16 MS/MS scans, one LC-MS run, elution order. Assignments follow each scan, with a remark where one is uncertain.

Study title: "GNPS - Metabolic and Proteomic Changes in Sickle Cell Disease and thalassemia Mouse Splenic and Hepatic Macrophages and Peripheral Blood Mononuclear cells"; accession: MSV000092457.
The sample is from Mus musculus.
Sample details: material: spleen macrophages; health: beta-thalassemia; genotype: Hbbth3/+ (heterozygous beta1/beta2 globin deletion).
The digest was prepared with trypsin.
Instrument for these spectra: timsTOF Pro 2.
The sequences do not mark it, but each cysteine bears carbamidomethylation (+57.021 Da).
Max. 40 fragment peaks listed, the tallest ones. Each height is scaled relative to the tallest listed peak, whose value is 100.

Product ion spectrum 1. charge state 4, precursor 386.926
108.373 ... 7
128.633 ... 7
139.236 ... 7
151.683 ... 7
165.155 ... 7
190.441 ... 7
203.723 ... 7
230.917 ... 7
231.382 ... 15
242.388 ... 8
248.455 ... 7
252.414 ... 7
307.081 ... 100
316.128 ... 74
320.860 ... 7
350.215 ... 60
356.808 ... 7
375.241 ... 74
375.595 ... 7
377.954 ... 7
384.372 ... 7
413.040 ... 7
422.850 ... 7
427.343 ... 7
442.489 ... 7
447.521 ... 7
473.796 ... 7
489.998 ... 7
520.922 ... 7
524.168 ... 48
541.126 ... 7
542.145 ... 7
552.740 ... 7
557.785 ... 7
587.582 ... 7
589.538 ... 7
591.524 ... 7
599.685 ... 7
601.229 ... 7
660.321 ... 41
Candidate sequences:
#1 VLHHCSSSM(ox)DVTR (tentative, 60%)
Annotated peaks: y3 (375.241), b3 (350.215)

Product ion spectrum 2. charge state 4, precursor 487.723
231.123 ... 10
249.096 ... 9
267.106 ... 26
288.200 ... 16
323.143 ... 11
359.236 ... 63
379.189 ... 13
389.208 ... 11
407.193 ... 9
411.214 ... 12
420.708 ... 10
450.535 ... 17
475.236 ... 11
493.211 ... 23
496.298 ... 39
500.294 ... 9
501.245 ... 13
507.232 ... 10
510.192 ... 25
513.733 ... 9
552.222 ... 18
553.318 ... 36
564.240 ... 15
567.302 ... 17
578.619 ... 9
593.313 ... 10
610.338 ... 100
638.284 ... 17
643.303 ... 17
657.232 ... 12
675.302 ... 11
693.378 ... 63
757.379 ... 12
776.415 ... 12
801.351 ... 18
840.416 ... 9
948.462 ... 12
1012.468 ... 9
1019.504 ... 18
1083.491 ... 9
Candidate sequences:
#1 SGVYKHEAGDM(ox)M(ox)GGHAIR (fairly confident, 90%)
Modified residues: oxidation on M11 and oxidation on M12
Explained intensity: 52%
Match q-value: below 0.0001
From protein: Cathepsin B (Ctsb, P10605)
Annotated peaks: y2 (288.200), y3 (359.236), y4 (496.298), y5 (553.318), y6 (610.338), y7 (757.379), y7++ (379.189), b4 (407.193), y6-NH3 (593.313), y7-CH4SO (693.378), y8-CH4SO (840.416), y11-CH4SO (1083.491), b10-H2O++ (513.733), internal-GGHA (323.143)

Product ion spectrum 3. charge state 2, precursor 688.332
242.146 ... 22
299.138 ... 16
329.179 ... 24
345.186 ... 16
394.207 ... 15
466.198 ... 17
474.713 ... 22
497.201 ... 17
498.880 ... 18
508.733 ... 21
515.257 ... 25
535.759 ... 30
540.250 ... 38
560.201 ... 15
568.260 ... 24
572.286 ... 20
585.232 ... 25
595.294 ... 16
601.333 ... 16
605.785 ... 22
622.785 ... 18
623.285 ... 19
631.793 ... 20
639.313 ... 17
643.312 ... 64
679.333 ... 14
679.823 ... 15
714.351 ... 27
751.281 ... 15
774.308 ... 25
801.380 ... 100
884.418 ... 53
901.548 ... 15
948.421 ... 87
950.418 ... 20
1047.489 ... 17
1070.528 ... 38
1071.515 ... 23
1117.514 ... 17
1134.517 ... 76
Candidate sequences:
#1 LQSVM(ox)SAAGSGHSK (confident, 99%)
Modified residues: oxidation on M5
Explained intensity: 60%
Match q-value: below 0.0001
From protein: Platelet-activating factor acetylhydrolase (Pla2g7, Q60963)
Annotated peaks: y5 (515.257), y6 (572.286), y7 (643.312), y8 (714.351), y9 (801.380), y10 (948.421), y10++ (474.713), y11 (1047.489), y12 (1134.517), y13++ (631.793), b2 (242.146), b3 (329.179), y10-CH4SO (884.418), y10-NH3++ (466.198), y12-NH3 (1117.514), y13-H2O++ (622.785), y13-NH3++ (623.285), p-H2O++ (679.333), p-NH3++ (679.823)

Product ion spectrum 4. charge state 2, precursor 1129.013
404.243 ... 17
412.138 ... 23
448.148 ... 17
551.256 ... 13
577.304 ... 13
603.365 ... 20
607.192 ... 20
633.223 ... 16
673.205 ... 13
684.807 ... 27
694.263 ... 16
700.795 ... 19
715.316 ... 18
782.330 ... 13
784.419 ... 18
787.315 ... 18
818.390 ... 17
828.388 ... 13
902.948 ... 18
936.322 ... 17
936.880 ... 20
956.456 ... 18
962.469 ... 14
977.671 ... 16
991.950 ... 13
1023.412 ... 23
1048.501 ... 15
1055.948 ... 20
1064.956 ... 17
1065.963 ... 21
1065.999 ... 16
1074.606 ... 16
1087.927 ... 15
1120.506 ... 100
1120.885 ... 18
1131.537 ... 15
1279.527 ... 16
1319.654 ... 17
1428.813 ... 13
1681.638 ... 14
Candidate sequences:
#1 EDTQETSFNDKQDVSEKEK (fairly confident, 90%)
Modified residues: none
Explained intensity: 24%
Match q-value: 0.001
From protein: Neutrophilic granule protein (Ngp, O08692)
Annotated peaks: y3 (404.243), y8 (962.469), y11 (1319.654), y16++ (956.456), b18++ (1055.948), p-NH3++ (1120.506)

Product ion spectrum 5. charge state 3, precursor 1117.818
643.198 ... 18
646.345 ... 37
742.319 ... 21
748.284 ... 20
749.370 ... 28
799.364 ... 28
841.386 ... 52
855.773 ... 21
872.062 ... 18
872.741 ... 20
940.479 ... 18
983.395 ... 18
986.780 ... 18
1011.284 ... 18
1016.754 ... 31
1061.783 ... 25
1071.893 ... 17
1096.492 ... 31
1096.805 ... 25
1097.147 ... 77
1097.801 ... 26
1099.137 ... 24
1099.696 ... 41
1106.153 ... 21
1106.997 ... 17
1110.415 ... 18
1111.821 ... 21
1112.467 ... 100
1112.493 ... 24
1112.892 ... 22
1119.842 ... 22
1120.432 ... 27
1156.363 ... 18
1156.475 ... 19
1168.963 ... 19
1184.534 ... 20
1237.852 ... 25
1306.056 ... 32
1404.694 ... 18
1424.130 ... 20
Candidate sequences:
#1 TAM(ox)STPHVAEPAENEHDEQDENGAEASAELR (tentative, 60%)
Annotated peaks: y6 (646.345), b7 (742.319), b8 (841.386), p-H2O+++ (1111.821)

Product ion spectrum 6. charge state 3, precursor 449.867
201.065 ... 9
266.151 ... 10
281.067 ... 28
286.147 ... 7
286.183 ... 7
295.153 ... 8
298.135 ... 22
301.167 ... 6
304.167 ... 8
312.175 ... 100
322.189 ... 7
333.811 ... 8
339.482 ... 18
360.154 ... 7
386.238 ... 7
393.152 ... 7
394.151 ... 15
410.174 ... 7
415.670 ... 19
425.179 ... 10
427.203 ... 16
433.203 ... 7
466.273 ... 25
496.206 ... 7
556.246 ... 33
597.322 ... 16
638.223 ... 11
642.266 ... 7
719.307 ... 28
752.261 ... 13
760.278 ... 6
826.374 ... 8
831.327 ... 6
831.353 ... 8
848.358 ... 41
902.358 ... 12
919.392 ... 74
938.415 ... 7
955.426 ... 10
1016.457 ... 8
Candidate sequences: no peptide assigned

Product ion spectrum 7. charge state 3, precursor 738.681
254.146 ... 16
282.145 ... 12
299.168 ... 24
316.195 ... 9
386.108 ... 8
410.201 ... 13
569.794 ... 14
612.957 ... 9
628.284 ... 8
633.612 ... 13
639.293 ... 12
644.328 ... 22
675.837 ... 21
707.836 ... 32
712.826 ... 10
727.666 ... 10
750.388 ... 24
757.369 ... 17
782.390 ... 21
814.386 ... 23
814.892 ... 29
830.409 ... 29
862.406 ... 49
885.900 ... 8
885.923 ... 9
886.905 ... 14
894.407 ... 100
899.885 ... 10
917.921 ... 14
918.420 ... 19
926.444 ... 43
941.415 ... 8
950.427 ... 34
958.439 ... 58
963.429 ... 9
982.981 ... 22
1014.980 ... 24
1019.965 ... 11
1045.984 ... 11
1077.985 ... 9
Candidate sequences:
#1 ANLQCNVEM(ox)QAINM(ox)HRPR (fairly confident, 90%)
Modified residues: oxidation on M9 and oxidation on M14
Explained intensity: 59%
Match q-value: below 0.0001
Annotated peaks: y9++ (569.794), y11++ (707.836), y12++ (757.369), y13++ (814.386), y14++ (894.407), y15++ (958.439), y15+++ (639.293), y16++ (1014.980), b3 (299.168), y11-CH4SO++ (675.837), y13-CH4SO++ (782.390), y14-CH4SO++ (862.406), y14-NH3++ (885.900), y16-CH4SO++ (982.981), b3-NH3 (282.145), b4-NH3 (410.201), b16-NH3++ (963.429), y13++ M+1 (814.892)

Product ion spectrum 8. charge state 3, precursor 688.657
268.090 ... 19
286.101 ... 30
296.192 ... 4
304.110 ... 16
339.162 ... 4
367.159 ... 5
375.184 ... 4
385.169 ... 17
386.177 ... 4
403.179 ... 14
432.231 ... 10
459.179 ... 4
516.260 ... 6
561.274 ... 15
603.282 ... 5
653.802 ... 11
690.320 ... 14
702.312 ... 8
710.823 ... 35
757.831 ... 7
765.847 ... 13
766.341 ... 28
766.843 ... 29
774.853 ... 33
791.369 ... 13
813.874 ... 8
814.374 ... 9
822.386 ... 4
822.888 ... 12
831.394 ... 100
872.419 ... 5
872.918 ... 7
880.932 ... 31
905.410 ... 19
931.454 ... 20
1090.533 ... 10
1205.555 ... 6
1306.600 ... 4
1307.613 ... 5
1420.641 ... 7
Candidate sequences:
#1 DSTVLQNTDGKNTEEWAR (confident, 99%)
Modified residues: none
Explained intensity: 90%
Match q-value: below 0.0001
From protein: Lactotransferrin (Ltf, P08071)
Annotated peaks: y3 (432.231), y4 (561.274), y5 (690.320), y6 (791.369), y7 (905.410), y9 (1090.533), y10 (1205.555), y10++ (603.282), y11 (1306.600), y11++ (653.802), y12 (1420.641), y12++ (710.823), y13++ (774.853), y14++ (831.394), y15++ (880.932), y16++ (931.454), b3 (304.110), b4 (403.179), b5 (516.260), y12-NH3++ (702.312), y13-H2O++ (765.847), y13-NH3++ (766.341), y14-H2O++ (822.386), y14-NH3++ (822.888), y15-NH3++ (872.419), b3-H2O (286.101), b4-H2O (385.169), a4 (375.184), internal-QNTD (459.179), y13-NH3++ M+1 (766.843), y15-NH3++ M+1 (872.918), y11 M+1 (1307.613)

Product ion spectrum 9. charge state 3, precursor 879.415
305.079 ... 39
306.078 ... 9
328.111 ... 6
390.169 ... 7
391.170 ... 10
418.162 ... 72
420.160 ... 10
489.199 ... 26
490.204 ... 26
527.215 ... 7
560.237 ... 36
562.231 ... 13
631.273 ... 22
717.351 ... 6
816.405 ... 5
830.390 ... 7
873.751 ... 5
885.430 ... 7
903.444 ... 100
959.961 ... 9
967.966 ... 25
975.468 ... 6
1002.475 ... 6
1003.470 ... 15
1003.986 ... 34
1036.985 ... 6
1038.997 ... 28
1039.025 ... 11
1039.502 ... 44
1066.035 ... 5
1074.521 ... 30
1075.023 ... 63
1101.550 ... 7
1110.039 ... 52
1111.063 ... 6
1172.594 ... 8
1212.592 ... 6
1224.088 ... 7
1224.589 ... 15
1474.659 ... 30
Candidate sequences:
#1 (ac)-M(ox)DLAAAAEPGAGSQHPEVRDEVAEK (fairly confident, 90%)
Modified residues: acetylation on the N-terminus and oxidation on M1
Explained intensity: 70%
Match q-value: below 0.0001
From protein: DNA replication licensing factor MCM6 (Mcm6, P97311)
Annotated peaks: y17++ (903.444), y18++ (967.966), y19++ (1003.470), y20++ (1038.997), y21++ (1074.521), y22++ (1110.039), y24++ (1224.088), b2 (305.079), b3 (418.162), b4 (489.199), b5 (560.237), b6 (631.273), a3 (390.169), y20++ M+1 (1039.502), y21++ M+1 (1075.023), y24++ M+1 (1224.589)

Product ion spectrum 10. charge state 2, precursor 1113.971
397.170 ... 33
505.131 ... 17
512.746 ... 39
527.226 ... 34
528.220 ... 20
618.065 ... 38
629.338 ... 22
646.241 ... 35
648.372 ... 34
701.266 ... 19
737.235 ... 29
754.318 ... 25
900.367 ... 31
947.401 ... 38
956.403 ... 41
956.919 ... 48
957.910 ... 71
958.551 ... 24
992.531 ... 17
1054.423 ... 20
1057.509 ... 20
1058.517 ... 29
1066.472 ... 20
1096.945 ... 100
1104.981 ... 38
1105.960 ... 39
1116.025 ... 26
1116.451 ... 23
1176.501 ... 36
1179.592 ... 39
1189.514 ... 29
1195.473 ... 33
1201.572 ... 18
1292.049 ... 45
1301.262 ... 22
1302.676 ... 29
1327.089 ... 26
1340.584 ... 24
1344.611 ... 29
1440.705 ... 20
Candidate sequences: no confident match

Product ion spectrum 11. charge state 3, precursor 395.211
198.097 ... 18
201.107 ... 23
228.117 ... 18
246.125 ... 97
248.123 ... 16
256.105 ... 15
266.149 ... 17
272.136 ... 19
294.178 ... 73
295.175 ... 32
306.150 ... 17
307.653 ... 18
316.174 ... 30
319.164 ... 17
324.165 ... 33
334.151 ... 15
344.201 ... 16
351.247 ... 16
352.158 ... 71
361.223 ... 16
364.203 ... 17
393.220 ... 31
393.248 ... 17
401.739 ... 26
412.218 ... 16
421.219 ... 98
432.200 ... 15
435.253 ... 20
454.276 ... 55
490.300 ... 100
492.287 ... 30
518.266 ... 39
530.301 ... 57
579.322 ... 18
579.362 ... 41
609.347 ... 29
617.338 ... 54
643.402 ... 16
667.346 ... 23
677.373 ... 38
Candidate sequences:
#1 CLPSVHPVFK (fairly confident, 90%)
Modified residues: only the fixed ones
Explained intensity: 36%
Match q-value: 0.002
From protein: Polyunsaturated fatty acid lipoxygenase ALOX15 (Alox15, P39654)
Annotated peaks: y2 (294.178), y3 (393.248), y4 (490.300), a2 (246.125), internal-SVH (324.165), internal-PSVH (421.219), internal-PSVHPV (617.338)

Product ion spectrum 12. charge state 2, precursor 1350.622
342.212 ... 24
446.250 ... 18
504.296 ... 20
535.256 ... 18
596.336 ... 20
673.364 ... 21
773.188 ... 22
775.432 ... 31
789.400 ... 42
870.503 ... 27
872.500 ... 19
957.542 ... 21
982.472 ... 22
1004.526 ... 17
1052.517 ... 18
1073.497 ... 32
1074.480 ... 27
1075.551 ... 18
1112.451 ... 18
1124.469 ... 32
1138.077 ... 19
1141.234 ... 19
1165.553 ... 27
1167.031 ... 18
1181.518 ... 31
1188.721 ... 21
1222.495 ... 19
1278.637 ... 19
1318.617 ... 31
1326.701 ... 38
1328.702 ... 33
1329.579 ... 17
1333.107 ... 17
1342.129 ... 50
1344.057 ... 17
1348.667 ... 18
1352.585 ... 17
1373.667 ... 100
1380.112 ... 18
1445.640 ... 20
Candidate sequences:
#1 INLIYGTISDGCTEQSCPVM(ox)SGGPK (tentative, 60%)
Annotated peaks: b7 (775.432), b8-H2O (870.503), b9-H2O (957.542), p-CH4SO++ (1318.617), p-NH3++ (1342.129)

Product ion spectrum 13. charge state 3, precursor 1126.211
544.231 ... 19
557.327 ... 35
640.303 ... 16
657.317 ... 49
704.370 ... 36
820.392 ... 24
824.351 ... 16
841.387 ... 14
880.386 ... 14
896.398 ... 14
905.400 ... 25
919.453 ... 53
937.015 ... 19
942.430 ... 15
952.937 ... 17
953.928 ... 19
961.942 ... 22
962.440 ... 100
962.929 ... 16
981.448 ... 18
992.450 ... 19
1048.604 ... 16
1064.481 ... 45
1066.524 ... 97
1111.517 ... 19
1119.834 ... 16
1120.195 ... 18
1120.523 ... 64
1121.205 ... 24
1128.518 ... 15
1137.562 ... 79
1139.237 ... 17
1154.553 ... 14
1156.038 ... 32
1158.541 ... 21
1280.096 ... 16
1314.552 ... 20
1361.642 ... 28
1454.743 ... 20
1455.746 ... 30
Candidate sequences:
#1 TGQEQIYYVGHSQGCTIGFIAFSQM(ox)PELAK (fairly confident, 90%)
Modified residues: oxidation on M25
Explained intensity: 60%
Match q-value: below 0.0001
From protein: Lysosomal acid lipase/cholesteryl ester hydrolase (Lipa, Q9Z0M5)
Annotated peaks: y5 (557.327), y6 (704.370), y8 (919.453), y9 (1066.524), y10 (1137.562), y13 (1454.743), b5 (544.231), b6 (657.317), b7 (820.392), b16++ (905.400), b17++ (961.942), b20++ (1120.523), b21++ (1156.038), b6-NH3 (640.303), b16-H2O++ (896.398), b17-H2O++ (952.937), b18-H2O++ (981.448), b20-H2O++ (1111.517), p-H2O+++ (1120.195), y13 M+1 (1455.746)

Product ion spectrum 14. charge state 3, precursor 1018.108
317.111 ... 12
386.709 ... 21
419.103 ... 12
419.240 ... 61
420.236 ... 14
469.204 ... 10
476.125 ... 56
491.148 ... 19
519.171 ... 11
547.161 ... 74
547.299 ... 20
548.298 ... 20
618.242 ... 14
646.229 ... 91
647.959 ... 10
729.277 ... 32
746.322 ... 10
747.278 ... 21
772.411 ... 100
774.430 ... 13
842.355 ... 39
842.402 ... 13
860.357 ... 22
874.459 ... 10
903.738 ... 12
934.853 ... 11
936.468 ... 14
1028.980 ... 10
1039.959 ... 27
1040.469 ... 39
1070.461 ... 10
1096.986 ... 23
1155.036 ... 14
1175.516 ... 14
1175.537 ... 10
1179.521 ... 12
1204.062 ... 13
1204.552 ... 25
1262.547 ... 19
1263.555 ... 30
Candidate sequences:
#1 (pyro)-QCM(ox)GAVTLNPAADSFDISCNEPGAQPFR (fairly confident, 90%)
Modified residues: cyclisation to pyroglutamate on the N-terminus and oxidation on M3
Explained intensity: 69%
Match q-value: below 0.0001
From protein: Cathelicidin antimicrobial peptide (Camp, P51437)
Annotated peaks: y3 (419.240), y4 (547.299), y7 (772.411), y7++ (386.709), y10 (1175.516), y11 (1262.547), y19++ (1039.959), y20++ (1096.986), y22++ (1204.062), b3 (419.103), b4 (476.125), b5 (547.161), b6 (646.229), b7 (747.278), b8 (860.357), b7-H2O (729.277), b8-H2O (842.355), y19++ M+1 (1040.469)

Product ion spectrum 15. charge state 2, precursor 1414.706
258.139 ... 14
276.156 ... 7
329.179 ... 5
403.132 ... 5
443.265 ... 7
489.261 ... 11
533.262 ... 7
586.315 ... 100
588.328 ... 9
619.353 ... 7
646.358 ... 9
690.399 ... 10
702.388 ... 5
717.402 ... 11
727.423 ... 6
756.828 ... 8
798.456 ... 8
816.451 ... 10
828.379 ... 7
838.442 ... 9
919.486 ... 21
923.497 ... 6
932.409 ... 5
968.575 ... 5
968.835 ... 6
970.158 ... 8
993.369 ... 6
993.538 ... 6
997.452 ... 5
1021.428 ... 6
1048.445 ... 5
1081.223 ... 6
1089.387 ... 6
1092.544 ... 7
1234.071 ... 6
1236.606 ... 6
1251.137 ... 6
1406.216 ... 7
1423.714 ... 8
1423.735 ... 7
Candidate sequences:
#1 ASAVLGFAVGTCTGIYAAQAYAVPNVEK (fairly confident, 90%)
Modified residues: only the fixed ones
Explained intensity: 54%
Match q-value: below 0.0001
From protein: Predicted gene, 58354 (Gm58354, A0AAQ4VMW9)
Annotated peaks: y2 (276.156), y4 (489.261), y5 (586.315), y8 (919.486), y13 (1423.714), b4 (329.179), b7 (646.358), b8 (717.402), b9 (816.451), y2-H2O (258.139), b9-H2O (798.456), p-NH3++ (1406.216)

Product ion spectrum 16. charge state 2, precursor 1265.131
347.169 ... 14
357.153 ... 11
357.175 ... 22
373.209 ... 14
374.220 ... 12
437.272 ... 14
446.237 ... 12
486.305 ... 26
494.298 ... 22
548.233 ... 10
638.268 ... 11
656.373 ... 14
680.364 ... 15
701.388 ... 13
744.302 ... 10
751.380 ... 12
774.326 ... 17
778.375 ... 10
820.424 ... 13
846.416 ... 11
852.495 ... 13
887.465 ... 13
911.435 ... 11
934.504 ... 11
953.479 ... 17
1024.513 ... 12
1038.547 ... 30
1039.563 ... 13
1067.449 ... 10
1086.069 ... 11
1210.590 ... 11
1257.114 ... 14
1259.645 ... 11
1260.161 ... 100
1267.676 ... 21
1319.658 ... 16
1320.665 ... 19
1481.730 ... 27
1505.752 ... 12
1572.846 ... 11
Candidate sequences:
#1 (pyro)-QLVIGGEACLWGEFVDATNLTPR (fairly confident, 90%)
Modified residues: cyclisation to pyroglutamate on the N-terminus
Explained intensity: 31%
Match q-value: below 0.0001
From protein: Beta-hexosaminidase subunit beta (Hexb, P20060)
Annotated peaks: y4 (486.305), y6 (701.388), y8 (887.465), y12 (1319.658), y13 (1505.752), b4 (437.272), b5 (494.298), b7 (680.364), b9 (911.435), b10 (1024.513), b11 (1210.590), internal-IGGE (357.175), y12 M+1 (1320.665)